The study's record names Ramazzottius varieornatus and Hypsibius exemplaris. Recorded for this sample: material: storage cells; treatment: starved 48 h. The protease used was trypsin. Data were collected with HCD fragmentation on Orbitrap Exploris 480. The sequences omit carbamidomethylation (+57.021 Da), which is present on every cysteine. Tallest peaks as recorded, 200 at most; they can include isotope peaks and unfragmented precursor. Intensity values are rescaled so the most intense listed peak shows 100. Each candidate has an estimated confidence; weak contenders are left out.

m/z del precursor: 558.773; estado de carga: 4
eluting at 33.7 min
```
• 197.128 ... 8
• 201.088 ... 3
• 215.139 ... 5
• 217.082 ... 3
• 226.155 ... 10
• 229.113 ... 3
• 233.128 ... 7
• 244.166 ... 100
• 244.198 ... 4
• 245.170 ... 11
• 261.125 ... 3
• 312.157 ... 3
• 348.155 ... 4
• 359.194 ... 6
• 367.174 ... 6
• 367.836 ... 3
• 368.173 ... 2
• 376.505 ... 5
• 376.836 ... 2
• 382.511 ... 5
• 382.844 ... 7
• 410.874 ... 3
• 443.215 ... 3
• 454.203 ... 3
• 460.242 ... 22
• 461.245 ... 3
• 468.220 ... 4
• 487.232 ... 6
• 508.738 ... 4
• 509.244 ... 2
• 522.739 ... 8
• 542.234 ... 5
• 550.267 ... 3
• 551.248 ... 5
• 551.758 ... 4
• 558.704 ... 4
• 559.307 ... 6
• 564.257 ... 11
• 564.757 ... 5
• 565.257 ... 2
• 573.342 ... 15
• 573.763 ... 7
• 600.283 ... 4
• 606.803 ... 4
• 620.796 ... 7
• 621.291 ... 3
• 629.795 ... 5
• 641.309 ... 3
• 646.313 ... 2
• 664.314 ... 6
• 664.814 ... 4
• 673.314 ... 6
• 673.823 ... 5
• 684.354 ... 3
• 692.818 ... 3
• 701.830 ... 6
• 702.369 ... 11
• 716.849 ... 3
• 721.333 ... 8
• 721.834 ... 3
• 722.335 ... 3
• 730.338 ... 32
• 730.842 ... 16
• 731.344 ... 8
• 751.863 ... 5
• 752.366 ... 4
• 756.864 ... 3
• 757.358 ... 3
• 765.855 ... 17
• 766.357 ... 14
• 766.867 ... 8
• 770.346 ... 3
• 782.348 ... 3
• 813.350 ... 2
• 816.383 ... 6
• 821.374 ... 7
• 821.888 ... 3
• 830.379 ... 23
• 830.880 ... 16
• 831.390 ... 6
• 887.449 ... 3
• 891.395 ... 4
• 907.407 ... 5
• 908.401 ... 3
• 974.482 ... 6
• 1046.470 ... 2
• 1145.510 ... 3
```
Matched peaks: y2 at 244.166 | y3 at 359.194 | y4 at 460.242 | y6 at 702.369 | y9 at 887.449 | y10 at 974.482 | b2 at 261.125 | b3 at 348.155 | b5 at 542.234 | b6 at 641.309 | b7 at 770.346 | b8 at 907.407 | b8(2+) at 454.203 | b9(2+) at 522.739 | b10 at 1145.510 | b10(3+) at 382.511 | b11(2+) at 629.795 | b12(2+) at 673.314 | b13(2+) at 701.830 | b13(3+) at 468.220 | b14(2+) at 730.338 | b14(3+) at 487.232 | b15(2+) at 765.855 | b16(2+) at 830.379 | y2-H2O at 226.155 | y4-NH3 at 443.215 | y6-H2O at 684.354 | b6-H2O(2+) at 312.157 | b10-H2O(2+) at 564.257 | b11-H2O(2+) at 620.796 | b12-H2O(2+) at 664.314 | b13-H2O(2+) at 692.818 | b14-H2O(2+) at 721.333 | b15-H2O(2+) at 756.864 | b16-H2O(2+) at 821.374 | a2 at 233.128 | int TI-H2O at 197.128 | int AE at 201.088 | int TI at 215.139 | int TD at 217.082 | y2+i at 245.170 | b10(3+)+i at 382.844 | y4+i at 461.245 | b10-H2O(2+)+i at 564.757 | b10-H2O(2+)+2i at 565.257 | b12-H2O(2+)+i at 664.814 | b14-H2O(2+)+i at 721.834 | b14-H2O(2+)+2i at 722.335 | b14(2+)+i at 730.842 | b14(2+)+2i at 731.344 | b15(2+)+i at 766.357 | b16(2+)+i at 830.880
Proposed peptide: PYSHGVEHHTISGGAEITDPK
Posterior probability: 99%
Modifications: none | Elemental formula: C97H146N28O33 | Backbone bonds with an ion: 17 of 20 | From protein: Uncharacterized protein (RvY_04858-1, A0A1D1UT19) | Protein positions: 147-167 | Observed mass: 2231.063 Da | Order not fixed by the main ion series: P1-Y2, H4-G5, P20-K21